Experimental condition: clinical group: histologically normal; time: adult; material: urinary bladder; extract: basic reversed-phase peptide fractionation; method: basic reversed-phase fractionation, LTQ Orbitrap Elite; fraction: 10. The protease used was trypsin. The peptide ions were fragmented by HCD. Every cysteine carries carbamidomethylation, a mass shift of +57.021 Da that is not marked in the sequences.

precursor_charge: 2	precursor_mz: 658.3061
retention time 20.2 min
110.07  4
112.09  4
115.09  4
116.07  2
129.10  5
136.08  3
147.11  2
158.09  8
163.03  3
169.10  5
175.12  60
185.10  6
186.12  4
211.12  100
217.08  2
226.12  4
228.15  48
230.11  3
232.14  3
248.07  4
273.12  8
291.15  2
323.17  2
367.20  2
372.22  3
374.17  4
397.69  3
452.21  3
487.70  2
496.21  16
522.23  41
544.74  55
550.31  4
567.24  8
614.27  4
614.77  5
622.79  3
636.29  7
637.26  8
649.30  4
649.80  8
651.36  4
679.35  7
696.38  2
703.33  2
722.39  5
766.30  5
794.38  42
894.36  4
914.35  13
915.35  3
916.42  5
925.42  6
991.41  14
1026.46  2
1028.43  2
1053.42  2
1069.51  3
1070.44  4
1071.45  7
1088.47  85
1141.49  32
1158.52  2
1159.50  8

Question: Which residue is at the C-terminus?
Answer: The residue is arginine (R).

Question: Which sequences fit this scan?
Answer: ARPPQEDMTDR
ID confidence: 0.99

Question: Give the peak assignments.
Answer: {"112.09": "imm(R-NH3)", "158.09": "y1-NH3", "175.12": "y1", "211.12": "b2-NH3", "217.08": "internal TD", "226.12": "internal PQ", "228.15": "b2", "273.12": "y2-NH3", "323.17": "internal PPQ", "374.17": "y3-NH3", "397.69": "b7²⁺", "452.21": "internal PPQE", "487.70": "y8-NH3²⁺", "496.21": "y8²⁺", "522.23": "y4", "544.74": "y9²⁺", "550.31": "b5", "567.24": "internal PPQED", "614.27": "y10-NH3²⁺", "614.77": "y10-NH3²⁺ 13C", "622.79": "y10²⁺", "637.26": "y5", "649.30": "precursor-H2O²⁺", "649.80": "precursor-NH3²⁺", "651.36": "a6", "679.35": "b6", "766.30": "y6", "794.38": "b7", "894.36": "y7", "925.42": "b8", "991.41": "y8", "1026.46": "b9", "1071.45": "y9-NH3", "1088.47": "y9", "1141.49": "b10"}

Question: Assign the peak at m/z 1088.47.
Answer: Ion: y9. m/z: 1088.47. Corresponds to the last 9 residues (PPQEDMTDR), charge 1+.

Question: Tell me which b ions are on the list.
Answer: b2, b5, b6, b7, b8, b9 and b10.